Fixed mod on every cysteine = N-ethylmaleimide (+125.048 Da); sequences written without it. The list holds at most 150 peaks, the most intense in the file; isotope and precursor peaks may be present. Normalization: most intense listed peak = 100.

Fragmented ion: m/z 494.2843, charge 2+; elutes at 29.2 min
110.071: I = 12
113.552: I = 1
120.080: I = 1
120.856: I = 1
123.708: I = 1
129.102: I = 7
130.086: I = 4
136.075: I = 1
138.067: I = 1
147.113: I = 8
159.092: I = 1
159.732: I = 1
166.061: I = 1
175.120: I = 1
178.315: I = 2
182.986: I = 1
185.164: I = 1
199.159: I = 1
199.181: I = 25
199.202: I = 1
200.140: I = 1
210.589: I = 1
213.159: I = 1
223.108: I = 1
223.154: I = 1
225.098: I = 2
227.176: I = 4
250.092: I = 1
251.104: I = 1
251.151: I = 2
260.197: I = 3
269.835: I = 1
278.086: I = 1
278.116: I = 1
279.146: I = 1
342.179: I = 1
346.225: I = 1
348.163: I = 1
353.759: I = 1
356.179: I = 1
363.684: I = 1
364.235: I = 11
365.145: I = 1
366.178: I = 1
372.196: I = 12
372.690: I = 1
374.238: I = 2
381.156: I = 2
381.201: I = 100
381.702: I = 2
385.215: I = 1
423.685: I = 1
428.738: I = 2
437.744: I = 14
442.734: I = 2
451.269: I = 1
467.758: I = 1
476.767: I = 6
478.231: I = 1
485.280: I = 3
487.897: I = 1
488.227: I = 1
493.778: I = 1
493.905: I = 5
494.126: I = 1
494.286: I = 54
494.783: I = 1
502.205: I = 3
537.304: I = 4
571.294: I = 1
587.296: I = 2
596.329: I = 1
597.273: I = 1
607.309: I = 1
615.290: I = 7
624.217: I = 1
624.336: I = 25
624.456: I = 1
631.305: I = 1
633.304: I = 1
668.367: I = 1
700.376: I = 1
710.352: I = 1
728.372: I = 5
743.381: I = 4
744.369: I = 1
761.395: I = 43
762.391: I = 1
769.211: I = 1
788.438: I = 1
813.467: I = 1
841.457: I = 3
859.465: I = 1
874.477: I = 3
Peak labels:
| m/z | ion |
|---|---|
| 147.113 | y1 |
| 260.197 | y2 |
| 374.238 | y3 |
| 537.304 | y4 |
| 624.336 | y5 |
| 761.395 | y6 |
| 381.201 | y6++ |
| 874.477 | y7 |
| 437.744 | y7++ |
| 227.176 | b2 |
| 364.235 | b3 |
| 451.269 | b4 |
| 728.372 | b6 |
| 841.457 | b7 |
| 129.102 | y1-H2O |
| 130.086 | y1-NH3 |
| 607.309 | y5-NH3 |
| 743.381 | y6-H2O |
| 744.369 | y6-NH3 |
| 372.196 | y6-H2O++ |
| 372.690 | y6-NH3++ |
| 428.738 | y7-H2O++ |
| 346.225 | b3-H2O |
| 356.179 | b6-NH3++ |
| 199.181 | a2 |
| 700.376 | a6 |
| 813.467 | a7 |
| 485.280 | parent-H2O++ |
| 494.286 | parent++ |
| 223.108 | int(SY-CO) |
| 223.154 | int(IH-CO) |
| 225.098 | int(HS) |
| 251.104 | int(SY) |
| 251.151 | int(IH) |
| 278.116 | int(YN) |
| 365.145 | int(SYN) |
| 478.231 | int(SYNL) |
| 502.205 | int(HSYN) |
| 110.071 | H immonium |
| 136.075 | Y immonium |
| 381.702 | y6++ isotope |
| 494.783 | parent++ isotope |
Proposed peptides:
- LIHSYNLK 99%
Modified residues: none
Elemental formula: C46H74N12O12
Precursor error: -0.9 ppm
Backbone bonds with an ion: 7 of 7
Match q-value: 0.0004
Precursor neutral mass: 986.554 Da

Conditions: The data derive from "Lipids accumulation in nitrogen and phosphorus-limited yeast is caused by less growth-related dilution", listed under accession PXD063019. Species in the dataset: Yarrowia lipolytica and Rhodotorula toruloides. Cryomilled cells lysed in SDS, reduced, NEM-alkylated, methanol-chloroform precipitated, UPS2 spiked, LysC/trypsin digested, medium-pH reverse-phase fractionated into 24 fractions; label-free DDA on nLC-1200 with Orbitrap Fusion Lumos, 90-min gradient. Conditions of this sample: strain: IFO0880; material: cells; method: label-free data-dependent acquisition, Orbitrap Fusion Lumos. The peptides result from digestion with trypsin. Fragmentation technique: HCD.